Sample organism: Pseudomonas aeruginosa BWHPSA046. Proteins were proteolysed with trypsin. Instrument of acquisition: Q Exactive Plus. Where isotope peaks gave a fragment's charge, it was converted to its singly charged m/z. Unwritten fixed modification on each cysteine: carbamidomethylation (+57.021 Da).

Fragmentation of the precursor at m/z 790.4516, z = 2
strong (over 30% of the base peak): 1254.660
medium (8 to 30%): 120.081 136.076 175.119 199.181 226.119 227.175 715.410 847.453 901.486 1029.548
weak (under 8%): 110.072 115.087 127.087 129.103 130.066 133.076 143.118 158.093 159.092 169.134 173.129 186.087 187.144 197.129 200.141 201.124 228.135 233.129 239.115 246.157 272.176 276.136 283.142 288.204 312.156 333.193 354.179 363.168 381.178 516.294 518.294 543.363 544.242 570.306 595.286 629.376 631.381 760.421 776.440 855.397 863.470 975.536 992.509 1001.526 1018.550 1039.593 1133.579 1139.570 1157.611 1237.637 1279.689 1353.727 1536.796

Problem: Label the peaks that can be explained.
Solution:
ion	m/z
y1-NH3	158.093
Imm-W	159.092
int(VP-CO)	169.134
y1	175.119
int(QG)	186.087
int(VP)	197.129
a2	199.181
int(PQ)	226.119
b2	227.175
y2	246.157
int(PQG)	283.142
int(PQGA)	354.179
y5	543.363
y11-H2O++	570.306
y7	715.410
y8	901.486
y10	1029.548
y11	1157.611
y12-NH3	1237.637
y12	1254.660
y13	1353.727

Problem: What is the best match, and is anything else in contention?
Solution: LLVPQGAWGDALLAR
How sure: 99%

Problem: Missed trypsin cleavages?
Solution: It has none.

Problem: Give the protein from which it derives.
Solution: N-succinylglutamate 5-semialdehyde dehydrogenase (astD, O50174), residues 284 to 298.

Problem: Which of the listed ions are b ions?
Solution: b2.

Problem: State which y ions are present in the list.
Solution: y1, y2, y5, y7, y8, y10, y11, y12 and y13.